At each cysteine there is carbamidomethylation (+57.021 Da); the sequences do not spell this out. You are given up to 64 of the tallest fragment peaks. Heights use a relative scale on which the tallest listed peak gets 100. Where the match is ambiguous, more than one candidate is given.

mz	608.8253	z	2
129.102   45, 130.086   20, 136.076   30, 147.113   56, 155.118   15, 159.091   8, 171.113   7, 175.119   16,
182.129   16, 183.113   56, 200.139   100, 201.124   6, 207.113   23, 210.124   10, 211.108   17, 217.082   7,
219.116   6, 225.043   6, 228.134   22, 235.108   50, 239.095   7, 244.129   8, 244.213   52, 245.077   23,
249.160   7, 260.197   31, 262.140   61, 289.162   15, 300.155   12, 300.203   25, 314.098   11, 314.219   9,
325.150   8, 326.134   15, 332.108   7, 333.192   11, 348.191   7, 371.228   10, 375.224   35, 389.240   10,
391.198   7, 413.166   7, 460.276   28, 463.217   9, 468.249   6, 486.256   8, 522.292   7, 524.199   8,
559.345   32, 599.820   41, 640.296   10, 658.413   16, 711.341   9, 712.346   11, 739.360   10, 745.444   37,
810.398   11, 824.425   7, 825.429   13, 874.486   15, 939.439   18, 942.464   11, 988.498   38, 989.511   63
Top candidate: QVDESVVAEIK
Confidence in the match: 99%
Lower-ranked matches: n/a
Mods: none
Calculated mass: 1215.6347 Da
Precursor mass error: +1.1 ppm
Intensity explained: 54%
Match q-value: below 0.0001
Protein: Large ribosomal subunit protein eL6 (EHI_093580, C4LYF9)
Protein positions: 168-178
Organism: Entamoeba histolytica
Interpreted peaks:
m/z 200.139: a2
m/z 989.511: y9
m/z 147.113: y1
m/z 129.102: y1-18
m/z 599.820: precursor-18^2
m/z 745.444: y7
m/z 559.345: y5
m/z 260.197: y2
m/z 460.276: y4
m/z 245.077: int DE
m/z 228.134: b2
m/z 130.086: y1-17
m/z 939.439: b9-18
m/z 211.108: b2-17
m/z 658.413: y6
m/z 326.134: b3-17
m/z 874.486: y8
m/z 300.155: int VAE
m/z 314.098: int DES-18
m/z 810.398: b8-18
m/z 640.296: b6-18
m/z 389.240: y3
m/z 371.228: y3-18
m/z 210.124: b2-18
m/z 739.360: b7-18
m/z 486.256: y9-18^2
m/z 325.150: b3-18
m/z 332.108: int DES
m/z 217.082: int ES
m/z 171.113: int VA

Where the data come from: The analysed material came from Entamoeba histolytica HM-1:IMSS. Recorded for this sample: strain: HM-1:IMSS; material: trophozoites; genotype: HA-EhRacM overexpression; treatment: DSP crosslinking; medium: BIS medium; extract: anti-HA co-immunoprecipitation eluate. The digesting enzyme was trypsin. Spectra were acquired on Orbitrap Fusion Lumos.